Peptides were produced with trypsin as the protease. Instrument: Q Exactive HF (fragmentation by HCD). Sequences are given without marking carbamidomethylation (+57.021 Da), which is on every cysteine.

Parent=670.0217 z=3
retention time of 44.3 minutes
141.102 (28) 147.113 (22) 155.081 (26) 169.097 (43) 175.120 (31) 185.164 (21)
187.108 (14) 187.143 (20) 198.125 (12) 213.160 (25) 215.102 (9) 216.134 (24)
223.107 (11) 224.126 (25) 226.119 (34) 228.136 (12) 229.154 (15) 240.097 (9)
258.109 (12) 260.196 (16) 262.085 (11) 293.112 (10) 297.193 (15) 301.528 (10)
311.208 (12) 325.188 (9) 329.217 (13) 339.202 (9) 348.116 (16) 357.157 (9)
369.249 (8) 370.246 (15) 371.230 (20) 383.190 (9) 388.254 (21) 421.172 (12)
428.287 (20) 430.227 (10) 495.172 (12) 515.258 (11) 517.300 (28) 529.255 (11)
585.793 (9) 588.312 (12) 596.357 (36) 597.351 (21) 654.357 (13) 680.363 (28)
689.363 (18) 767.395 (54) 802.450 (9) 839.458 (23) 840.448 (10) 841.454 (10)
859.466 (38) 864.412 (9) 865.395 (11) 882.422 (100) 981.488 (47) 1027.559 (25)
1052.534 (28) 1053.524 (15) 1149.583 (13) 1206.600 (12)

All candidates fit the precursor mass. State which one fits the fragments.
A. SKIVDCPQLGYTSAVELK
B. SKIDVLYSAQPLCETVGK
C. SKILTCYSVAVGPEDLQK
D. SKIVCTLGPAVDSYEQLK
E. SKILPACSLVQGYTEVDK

It is D, SKIVCTLGPAVDSYEQLK.

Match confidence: 0.99
Labelled peaks: 882.422: y7+, 767.395: y6+, 981.488: y8+, 169.097: internal-PA, 859.466: b8+, 226.119: internal-GPA, 680.363: y5+, 1052.534: y9+, 517.300: y4+, 141.102: internal-PA-CO, 155.081: internal-GP, 213.160: internal-IV, 1027.559: b10+, 216.134: b2+, 147.113: y1+, 185.164: internal-IV-CO, 388.254: y3+, 428.287: b4+, 371.230: y3-NH3+, 689.363: b6+, 260.196: y2+, 370.246: y3-H2O+, 187.108: internal-VD-CO, 1149.583: y10+, 329.217: b3+, 495.172: internal-DSYE, 421.172: internal-YEQ, 198.125: b2-H2O+, 311.208: b3-H2O+, 588.312: b5+, 258.109: internal-EQ, 1206.600: y11+, 262.085: internal-CT, 865.395: y7-NH3+, 841.454: b8-H2O+, 293.112: internal-YE, 215.102: internal-VD, 325.188: internal-GPAV, 240.097: internal-EQ-H2O, 339.202: internal-LGPA, 864.412: y7-H2O+, 802.450: b7+, 383.190: internal-PAVD